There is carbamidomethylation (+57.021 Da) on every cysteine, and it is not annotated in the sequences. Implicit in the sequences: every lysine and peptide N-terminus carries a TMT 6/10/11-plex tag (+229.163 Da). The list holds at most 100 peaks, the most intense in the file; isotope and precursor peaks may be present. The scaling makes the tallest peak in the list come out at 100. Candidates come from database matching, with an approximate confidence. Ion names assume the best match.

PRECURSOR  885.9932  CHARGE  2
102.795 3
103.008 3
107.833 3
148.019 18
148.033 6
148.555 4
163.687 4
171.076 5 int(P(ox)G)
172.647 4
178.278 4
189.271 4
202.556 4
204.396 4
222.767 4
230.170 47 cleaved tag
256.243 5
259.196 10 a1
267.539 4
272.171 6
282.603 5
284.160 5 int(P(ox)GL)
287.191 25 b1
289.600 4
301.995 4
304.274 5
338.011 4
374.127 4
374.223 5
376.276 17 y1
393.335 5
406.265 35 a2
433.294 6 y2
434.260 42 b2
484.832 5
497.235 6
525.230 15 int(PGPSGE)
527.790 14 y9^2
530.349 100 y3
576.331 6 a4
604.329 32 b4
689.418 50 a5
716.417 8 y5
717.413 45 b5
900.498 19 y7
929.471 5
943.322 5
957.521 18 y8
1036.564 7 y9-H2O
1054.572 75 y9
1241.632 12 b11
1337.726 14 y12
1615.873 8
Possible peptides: {"GFP(ox)GLPGPSGEPGK": "75%"}
Precursor neutral mass: 1769.972 Da

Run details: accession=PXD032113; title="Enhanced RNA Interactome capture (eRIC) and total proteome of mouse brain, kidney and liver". Taxon: Mus musculus. The protein sample was treated with trypsin for digestion. The instrument used was Orbitrap Fusion Lumos.